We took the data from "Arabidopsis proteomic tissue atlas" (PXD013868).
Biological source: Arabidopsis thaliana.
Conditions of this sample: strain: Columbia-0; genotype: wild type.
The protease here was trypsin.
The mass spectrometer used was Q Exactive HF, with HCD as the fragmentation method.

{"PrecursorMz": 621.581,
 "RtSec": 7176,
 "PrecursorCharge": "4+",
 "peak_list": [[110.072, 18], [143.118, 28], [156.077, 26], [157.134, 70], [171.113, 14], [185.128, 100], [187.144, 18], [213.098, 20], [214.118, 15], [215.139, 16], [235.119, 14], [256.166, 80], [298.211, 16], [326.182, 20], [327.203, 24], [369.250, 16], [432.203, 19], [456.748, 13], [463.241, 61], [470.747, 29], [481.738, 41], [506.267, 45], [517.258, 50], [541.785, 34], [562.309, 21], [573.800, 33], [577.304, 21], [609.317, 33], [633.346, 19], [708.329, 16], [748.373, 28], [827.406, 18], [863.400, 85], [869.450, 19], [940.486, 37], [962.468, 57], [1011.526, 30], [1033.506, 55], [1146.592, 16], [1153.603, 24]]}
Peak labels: 110.072 is H immonium, 143.118 is int. AV-CO, 156.077 is y1, 157.134 is int. AL-CO, 171.113 is int. AV, 185.128 is int. AL, 187.144 is a2, 213.098 is y2, 214.118 is int. AAA, 215.139 is b2, 235.119 is int. PH, 256.166 is int. AAL, 298.211 is int. LAL, 326.182 is y3, 327.203 is int. AAAL, 369.250 is int. ALAL, 432.203 is y8²⁺, 463.241 is y4, 470.747 is b9²⁺, 481.738 is y9²⁺, 506.267 is b10²⁺, 517.258 is y10²⁺, 541.785 is b11²⁺, 562.309 is y5, 573.800 is y11²⁺, 577.304 is b12²⁺, 609.317 is y12²⁺, 633.346 is y6, 748.373 is y7, 863.400 is y8, 869.450 is b8, 940.486 is b9, 962.468 is y9, 1011.526 is b10, 1033.506 is y10, 1146.592 is y11, 1153.603 is b12
Top hit: LTPHTYVGAAAALALAVDDAVHLGH
Match probability: 99%
Alternative assignments: -
Modified residues: none; Elemental formula: C112H175N31O33